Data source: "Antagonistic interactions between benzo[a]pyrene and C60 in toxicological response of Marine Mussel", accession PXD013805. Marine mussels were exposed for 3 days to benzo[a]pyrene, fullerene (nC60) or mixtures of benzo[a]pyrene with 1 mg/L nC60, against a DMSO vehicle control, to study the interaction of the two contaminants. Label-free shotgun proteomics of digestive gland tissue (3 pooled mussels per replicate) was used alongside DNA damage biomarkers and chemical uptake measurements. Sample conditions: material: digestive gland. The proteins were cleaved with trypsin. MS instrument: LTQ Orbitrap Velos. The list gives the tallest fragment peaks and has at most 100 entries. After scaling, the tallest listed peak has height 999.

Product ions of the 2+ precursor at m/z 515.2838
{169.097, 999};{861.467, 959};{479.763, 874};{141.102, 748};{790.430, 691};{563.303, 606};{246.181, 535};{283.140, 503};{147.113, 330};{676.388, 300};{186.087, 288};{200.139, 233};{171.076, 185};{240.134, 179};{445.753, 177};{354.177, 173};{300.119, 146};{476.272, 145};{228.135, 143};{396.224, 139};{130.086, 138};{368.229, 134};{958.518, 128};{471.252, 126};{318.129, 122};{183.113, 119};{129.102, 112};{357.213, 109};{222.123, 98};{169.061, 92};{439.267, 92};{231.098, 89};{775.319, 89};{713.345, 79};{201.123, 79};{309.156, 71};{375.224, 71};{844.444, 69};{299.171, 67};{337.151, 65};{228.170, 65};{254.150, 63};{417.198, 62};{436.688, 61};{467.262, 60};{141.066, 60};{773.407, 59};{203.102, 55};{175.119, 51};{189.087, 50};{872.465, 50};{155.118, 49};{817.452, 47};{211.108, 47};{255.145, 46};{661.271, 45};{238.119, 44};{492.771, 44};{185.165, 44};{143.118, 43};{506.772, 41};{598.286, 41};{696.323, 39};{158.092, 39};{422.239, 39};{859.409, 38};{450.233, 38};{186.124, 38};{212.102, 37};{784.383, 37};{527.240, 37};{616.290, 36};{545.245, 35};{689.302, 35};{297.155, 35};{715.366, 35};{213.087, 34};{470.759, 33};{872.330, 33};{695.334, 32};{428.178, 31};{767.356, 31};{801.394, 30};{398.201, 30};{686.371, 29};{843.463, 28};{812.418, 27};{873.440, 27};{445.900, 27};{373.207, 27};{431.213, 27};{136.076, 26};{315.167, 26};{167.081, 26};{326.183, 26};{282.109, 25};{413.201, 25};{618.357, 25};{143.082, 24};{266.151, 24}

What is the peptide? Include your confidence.
APANISTEVK
Probability: 0.99
Other possibilities: none in contention

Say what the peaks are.
129.102 is y1-H2O | 130.086 is y1-NH3 | 141.102 is a2 | 147.113 is y1 | 158.092 is int. AN-CO | 169.097 is b2 | 171.076 is int. ST-H2O | 183.113 is int. IS-H2O | 186.087 is int. AN | 189.087 is int. ST | 200.139 is int. NI-CO | 201.123 is int. IS | 203.102 is int. TE-CO | 213.087 is int. TE-H2O | 222.123 is b3-H2O | 228.135 is int. NI | 228.170 is y2-H2O | 231.098 is int. TE | 240.134 is b3 | 246.181 is y2 | 283.140 is int. PAN | 297.155 is int. NIS-H2O | 299.171 is int. ANI | 300.119 is int. STE-H2O | 315.167 is int. NIS | 318.129 is int. STE | 326.183 is a4 | 337.151 is b4-NH3 | 354.177 is b4 | 357.213 is y3-H2O | 375.224 is y3 | 396.224 is int. PANI | 417.198 is int. STEV | 431.213 is int. ISTE | 439.267 is a5 | 450.233 is b5-NH3 | 467.262 is b5 | 470.759 is y9-H2O^2 | 471.252 is y9-NH3^2 | 476.272 is y4 | 479.763 is y9^2 | 506.772 is precursor-NH3^2 | 563.303 is y5 | 676.388 is y6 | 767.356 is b8-NH3 | 773.407 is y7-NH3 | 784.383 is b8 | 790.430 is y7 | 843.463 is y8-H2O | 844.444 is y8-NH3 | 861.467 is y8 | 958.518 is y9